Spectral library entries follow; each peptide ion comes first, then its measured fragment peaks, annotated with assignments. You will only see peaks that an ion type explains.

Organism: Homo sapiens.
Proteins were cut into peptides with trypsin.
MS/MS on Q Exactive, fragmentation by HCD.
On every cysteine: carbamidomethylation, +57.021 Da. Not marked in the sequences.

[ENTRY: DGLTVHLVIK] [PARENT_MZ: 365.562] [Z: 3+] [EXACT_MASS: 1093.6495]
| m/z | abundance | Ion |
| :-: | :-: | :-: |
| 86.0975 | 999 | Imm-L/I |
| 201.1258 | 603 | int TV |
| 147.1148 | 392 | y1 |
| 173.1309 | 299 | int TV-CO |
| 88.0405 | 267 | a1 |
| 129.1043 | 240 | y1-H2O |
| 609.4136 | 225 | y5 |
| 305.2131 | 206 | y5++ |
| 84.0816 | 176 | Imm-K-NH3 |
| 130.0876 | 170 | y1-NH3 |
| 405.2755 | 164 | y7++ |
| 145.0625 | 132 | a2 |
| 110.0727 | 129 | Imm-H |
| 251.1539 | 97 | int HL |
| 260.2006 | 97 | y2 |
| 472.3568 | 77 | y4 |
| 350.2232 | 74 | int VHL |
| 173.0576 | 72 | b2 |
| 354.7427 | 62 | y6++ |
| 359.2650 | 58 | y3 |
| 809.5142 | 54 | y7 |
| 338.1876 | 47 | int TVH |
| 183.1140 | 39 | int TV-H2O |
| 451.2708 | 38 | int LTVH |
| 286.1444 | 36 | b3 |
| 708.4786 | 36 | y6 |
Probability: 99%